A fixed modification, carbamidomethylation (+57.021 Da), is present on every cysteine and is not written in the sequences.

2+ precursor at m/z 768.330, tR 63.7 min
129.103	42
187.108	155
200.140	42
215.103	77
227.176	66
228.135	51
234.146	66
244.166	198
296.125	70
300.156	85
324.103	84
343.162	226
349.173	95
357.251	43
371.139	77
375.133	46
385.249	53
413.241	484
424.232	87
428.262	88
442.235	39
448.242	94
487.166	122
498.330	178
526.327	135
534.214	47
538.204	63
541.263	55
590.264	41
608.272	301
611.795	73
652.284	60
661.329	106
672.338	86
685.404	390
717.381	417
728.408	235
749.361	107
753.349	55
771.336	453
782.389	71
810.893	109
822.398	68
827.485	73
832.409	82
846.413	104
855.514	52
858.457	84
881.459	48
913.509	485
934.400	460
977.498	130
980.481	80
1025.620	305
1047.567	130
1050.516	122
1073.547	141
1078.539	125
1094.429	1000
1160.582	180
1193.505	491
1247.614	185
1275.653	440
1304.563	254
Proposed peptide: DVQVCYYCVDSK, 99%
Modifications: only the fixed ones
Chemical formula: C65H98N16O23S2
Theoretical neutral mass: 1534.6432 Da
Explained intensity: 36%
Protein: SRS domain-containing protein (TGRH88_038560, A0A7J6K0P9)
Residues: 305-316
Organism: Toxoplasma gondii
Residues whose order the peaks leave open: D1-V2, S11-K12
Fragment assignments: 234.15 is y2; 349.17 is y3; 448.24 is y4; 608.27 is y5; 771.34 is y6; 934.40 is y7; 1094.43 is y8; 1193.51 is y9; 215.10 is b2; 343.16 is b3; 442.24 is b4; 129.10 is y1-H2O; 590.26 is y5-H2O; 652.28 is y10-H2O++; 187.11 is a2; 375.13 is CVD internal; 487.17 is CYY internal

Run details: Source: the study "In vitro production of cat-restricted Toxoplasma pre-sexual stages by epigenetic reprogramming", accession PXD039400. The study covers Homo sapiens and Toxoplasma gondii RH. Recorded for this sample: strain: RH AP2XII-1 mAID / AP2XI-2 mAID; material: infected human foreskin fibroblast cells; genotype: AP2XII-1 and AP2XI-2 conditional double knockdown (auxin-inducible degron); treatment: indole-3-acetic acid (AP2 depletion); time: 48 h; medium: DMEM with 10% fetal bovine serum. Protease for the digest: trypsin. Acquired on Q Exactive HF.